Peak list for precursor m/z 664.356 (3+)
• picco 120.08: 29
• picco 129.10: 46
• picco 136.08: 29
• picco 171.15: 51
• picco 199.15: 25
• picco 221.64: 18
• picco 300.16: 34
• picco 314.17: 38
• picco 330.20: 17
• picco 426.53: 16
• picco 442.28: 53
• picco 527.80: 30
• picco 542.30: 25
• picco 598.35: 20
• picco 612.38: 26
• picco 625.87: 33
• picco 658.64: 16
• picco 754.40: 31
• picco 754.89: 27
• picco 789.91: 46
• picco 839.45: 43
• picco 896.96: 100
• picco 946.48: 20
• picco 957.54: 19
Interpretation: VVDVAGPLGWEYAAVPLGR and a sodium ion in place of a proton (+21.982 Da), position not fixed by the fragments (confidence 0.40) or something unlisted (confidence 0.60)
Observed mass: 1990.046 Da
Assigned peaks:
  136.08 Y immonium
  171.15 a2
  199.15 b2
  221.64 y4^2
  314.17 b3
  442.28 y4
  754.40 y14^2
  789.91 y15^2
  839.45 y16^2
  896.96 y17^2

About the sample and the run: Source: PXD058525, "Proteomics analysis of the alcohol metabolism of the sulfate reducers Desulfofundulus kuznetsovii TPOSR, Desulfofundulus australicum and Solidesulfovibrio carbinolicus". Sample conditions: material: cells; genotype: wild type; treatment: electron donor: methanol; dose: 20 mM; medium: sulfate basal medium with cobalt and vitamin B12; time: mid-exponential phase. Proteins were cut into peptides with trypsin. Measured on Orbitrap Exploris 480 (HCD).